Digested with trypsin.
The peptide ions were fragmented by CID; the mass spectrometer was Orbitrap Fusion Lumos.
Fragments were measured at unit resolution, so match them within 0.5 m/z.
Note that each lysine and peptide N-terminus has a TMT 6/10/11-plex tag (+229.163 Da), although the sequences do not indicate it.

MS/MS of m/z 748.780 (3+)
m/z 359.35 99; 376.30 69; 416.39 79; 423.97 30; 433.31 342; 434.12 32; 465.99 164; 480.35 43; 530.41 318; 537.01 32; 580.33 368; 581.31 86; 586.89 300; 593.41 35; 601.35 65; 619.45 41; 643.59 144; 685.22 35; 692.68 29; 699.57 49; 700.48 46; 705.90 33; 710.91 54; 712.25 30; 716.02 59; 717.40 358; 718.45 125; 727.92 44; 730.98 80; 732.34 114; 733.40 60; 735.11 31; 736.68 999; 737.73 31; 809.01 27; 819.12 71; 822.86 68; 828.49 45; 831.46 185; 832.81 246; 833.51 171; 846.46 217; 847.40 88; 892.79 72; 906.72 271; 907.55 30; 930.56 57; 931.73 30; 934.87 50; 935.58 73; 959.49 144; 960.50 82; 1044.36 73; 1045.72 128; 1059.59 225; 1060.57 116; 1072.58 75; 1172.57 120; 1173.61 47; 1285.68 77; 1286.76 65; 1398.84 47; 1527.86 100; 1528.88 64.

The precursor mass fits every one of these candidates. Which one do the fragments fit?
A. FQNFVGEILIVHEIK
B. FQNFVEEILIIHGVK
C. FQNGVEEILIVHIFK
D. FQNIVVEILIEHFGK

Choose D, FQNIVVEILIEHFGK.

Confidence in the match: 0.99
Peaks accounted for: 359.35 y4 2+; 376.30 y1; 433.31 y2; 434.12 y2 isotope; 465.99 b6 2+ or y10-H2O 3+; 480.35 y6 2+; 530.41 b7 2+; 580.33 y3; 581.31 y3 isotope; 586.89 b8 2+; 593.41 y8 2+; 601.35 b3-H2O; 619.45 b3; 643.59 b9 2+; 717.40 y4; 718.45 y4 isotope; 732.34 b4; 733.40 b4 isotope; 828.49 y5-H2O; 831.46 b5; 832.81 b12 2+; 846.46 y5; 847.40 y5 isotope; 906.72 b13 2+; 930.56 b6; 931.73 b6 isotope; 959.49 y6; 960.50 y6 isotope; 1059.59 b7; 1060.57 b7 isotope; 1072.58 y7; 1172.57 b8; 1173.61 b8 isotope; 1285.68 b9; 1286.76 b9 isotope; 1398.84 b10; 1527.86 b11; 1528.88 b11 isotope